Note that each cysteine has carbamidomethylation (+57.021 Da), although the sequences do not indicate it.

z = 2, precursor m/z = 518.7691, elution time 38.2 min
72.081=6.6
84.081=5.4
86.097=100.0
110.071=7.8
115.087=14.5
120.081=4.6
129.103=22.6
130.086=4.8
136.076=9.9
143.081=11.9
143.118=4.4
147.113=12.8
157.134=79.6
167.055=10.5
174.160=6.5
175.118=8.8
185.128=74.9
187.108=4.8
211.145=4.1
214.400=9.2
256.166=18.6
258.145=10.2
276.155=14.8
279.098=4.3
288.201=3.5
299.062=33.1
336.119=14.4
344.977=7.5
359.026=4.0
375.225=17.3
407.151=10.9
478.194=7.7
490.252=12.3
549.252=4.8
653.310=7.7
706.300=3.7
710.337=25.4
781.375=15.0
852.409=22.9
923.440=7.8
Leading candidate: LAAAGYDVEK
Match confidence: 99%
Competing matches: none found
PTMs: none; Chemical formula: C46H73N11O16; Error: -0.0 ppm; Cleavages seen: 9 of 9; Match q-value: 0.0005; Observed mass: 1035.524 Da; Termini: one end was not made by the enzyme; Residues the ladder does not order: none
Assignments: 72.081 is imm(V); 84.081 is imm(K-NH3); 86.097 is imm(L/I); 115.087 is internal AA-CO; 129.103 is y1-H2O; 130.086 is y1-NH3; 136.076 is imm(Y); 143.081 is internal AA; 147.113 is y1; 157.134 is a2; 185.128 is b2; 256.166 is b3; 258.145 is y2-H2O; 276.155 is y2; 279.098 is internal YD; 336.119 is internal GYD; 375.225 is y3; 490.252 is y4; 653.310 is y5; 710.337 is y6; 781.375 is y7; 852.409 is y8; 923.440 is y9

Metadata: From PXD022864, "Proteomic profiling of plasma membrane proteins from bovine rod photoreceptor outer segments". The study covers Bos taurus and Mus musculus. Conditions of this sample: material: retina serial section; section number: 4. Protease for the digest: trypsin. The peptide ions were fragmented by HCD; the mass spectrometer was Q Exactive HF.